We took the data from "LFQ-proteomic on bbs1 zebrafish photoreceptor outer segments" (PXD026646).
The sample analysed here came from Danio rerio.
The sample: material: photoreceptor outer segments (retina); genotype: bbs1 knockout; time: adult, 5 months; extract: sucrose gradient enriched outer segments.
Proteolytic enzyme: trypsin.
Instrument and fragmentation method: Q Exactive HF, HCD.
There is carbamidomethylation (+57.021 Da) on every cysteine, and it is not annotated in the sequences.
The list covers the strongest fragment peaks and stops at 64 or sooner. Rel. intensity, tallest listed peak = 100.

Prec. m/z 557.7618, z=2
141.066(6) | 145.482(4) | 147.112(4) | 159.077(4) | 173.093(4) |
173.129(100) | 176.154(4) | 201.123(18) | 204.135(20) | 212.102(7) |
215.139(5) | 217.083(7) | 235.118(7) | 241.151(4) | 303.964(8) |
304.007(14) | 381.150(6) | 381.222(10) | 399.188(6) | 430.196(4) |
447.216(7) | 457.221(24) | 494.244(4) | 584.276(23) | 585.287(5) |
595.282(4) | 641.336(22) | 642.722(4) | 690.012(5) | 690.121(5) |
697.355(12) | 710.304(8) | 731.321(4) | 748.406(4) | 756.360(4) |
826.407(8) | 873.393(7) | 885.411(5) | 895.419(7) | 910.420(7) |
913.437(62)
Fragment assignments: 147.112 [y_1], 381.222 [y_3], 641.336 [y_5], 756.360 [y_6], 885.411 [y_7], 159.077 [b_2], 141.066 [b_2-H2O], 212.102 [b_3-H2O]
Shortlist:
* GTAEDPYPHK (strong)
Formula: C49H71N13O17 | Mass error: -0.0 ppm | Matched intensity: 13% | Cleavages seen: 6 of 9 | Source protein: Lysine--tRNA ligase isoform X1 (kars1, A0AC58FXH6) | Location: 102-111
Probable second peptide in the scan: SISEIHQDGK [z=2] - 201.123 [b_2], 204.135 [y_2], 447.216 [y_4], 584.276 [y_5], 826.407 [y_7], 910.420 [b_8], 913.437 [y_8]